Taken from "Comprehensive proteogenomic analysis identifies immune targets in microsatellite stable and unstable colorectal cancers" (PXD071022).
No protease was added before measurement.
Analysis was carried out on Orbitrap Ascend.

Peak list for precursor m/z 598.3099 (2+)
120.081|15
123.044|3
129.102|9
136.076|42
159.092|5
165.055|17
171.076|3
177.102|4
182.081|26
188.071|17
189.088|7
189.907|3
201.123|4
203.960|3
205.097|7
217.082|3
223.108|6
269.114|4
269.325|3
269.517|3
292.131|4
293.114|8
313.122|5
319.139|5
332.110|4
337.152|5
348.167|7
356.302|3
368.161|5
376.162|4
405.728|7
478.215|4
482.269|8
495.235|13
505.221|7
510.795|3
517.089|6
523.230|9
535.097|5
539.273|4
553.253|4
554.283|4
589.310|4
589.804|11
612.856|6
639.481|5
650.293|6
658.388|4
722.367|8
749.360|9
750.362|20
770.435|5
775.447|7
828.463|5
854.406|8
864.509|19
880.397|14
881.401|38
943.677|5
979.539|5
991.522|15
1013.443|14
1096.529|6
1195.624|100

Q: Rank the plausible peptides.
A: SEDVRKLYW
Confidence in the match: almost certain, 99%
Also possible: none close

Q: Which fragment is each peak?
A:
Y immonium: 136.076
W immonium: 159.092
a2: 189.088
y1: 205.097
b2: 217.082
b3: 332.110
y2: 368.161
b7-H2O++: 405.728
precursor-H2O++: 589.310
precursor-NH3++: 589.804
b7: 828.463
y6: 864.509
y7: 979.539
b8: 991.522

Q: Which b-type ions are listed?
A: b2, b3, b7 and b8.

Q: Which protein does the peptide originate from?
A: Leucyl-cystinyl aminopeptidase (LNPEP, Q9UIQ6), residues 900 to 908.

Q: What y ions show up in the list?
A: y1, y2, y6 and y7.